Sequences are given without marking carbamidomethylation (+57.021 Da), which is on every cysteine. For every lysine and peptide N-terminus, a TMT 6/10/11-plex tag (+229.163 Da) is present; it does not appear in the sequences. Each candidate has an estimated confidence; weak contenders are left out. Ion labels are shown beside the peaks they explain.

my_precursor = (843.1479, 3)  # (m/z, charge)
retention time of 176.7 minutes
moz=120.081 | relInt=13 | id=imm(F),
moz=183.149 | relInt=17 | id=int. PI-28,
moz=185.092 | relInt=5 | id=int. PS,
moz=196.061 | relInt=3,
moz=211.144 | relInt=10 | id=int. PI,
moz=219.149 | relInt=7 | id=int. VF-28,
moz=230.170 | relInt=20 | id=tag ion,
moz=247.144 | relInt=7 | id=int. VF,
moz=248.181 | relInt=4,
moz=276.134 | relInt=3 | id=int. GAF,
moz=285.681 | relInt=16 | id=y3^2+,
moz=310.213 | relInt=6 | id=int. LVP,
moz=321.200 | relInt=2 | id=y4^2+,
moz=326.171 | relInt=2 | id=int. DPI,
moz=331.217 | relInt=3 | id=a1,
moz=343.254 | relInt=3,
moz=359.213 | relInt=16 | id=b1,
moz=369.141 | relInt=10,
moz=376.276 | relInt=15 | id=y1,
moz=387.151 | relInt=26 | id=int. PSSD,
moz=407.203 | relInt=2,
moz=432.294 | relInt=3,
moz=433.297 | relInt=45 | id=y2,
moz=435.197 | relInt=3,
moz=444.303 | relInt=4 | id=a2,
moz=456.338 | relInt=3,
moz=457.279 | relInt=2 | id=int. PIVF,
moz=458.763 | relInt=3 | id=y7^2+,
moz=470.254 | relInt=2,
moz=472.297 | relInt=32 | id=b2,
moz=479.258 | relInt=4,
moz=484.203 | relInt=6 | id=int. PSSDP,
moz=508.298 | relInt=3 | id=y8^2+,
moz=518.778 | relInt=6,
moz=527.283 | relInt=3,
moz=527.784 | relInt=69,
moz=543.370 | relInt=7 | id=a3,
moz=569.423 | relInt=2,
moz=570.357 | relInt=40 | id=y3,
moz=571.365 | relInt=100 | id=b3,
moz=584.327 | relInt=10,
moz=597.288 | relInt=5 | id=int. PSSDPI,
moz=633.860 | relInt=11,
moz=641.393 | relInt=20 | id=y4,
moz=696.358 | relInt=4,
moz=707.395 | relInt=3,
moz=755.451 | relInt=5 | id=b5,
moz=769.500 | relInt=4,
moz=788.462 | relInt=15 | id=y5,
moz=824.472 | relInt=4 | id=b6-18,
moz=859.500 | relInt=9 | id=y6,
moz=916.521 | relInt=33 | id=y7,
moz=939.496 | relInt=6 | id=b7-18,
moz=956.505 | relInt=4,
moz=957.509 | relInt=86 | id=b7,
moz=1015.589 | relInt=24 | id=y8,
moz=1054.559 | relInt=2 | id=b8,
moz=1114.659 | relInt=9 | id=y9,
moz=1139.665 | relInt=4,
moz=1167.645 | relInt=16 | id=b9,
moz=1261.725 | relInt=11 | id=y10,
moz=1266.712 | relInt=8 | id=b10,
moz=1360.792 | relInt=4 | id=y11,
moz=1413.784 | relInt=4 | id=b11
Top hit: ELVPSSDPIVFVVGAFAHGK, 99%
PTMs: only the fixed ones
Theoretical neutral mass: 2526.4252 Da
Precursor error: -1.3 ppm
Cleavages seen: 17 of 19
Observed mass: 2526.422 Da

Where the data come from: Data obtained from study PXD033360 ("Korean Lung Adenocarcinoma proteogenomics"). The sample was sourced from Homo sapiens. Recorded for this sample: material: lung tissue; clinical group: never-smoker lung adenocarcinoma without EGFR or ALK alteration; extract: tryptic peptides, high-pH reversed-phase fraction, global proteome; fraction: 19. The proteins were cleaved with trypsin. Acquisition details: instrument Q Exactive, fragmentation HCD.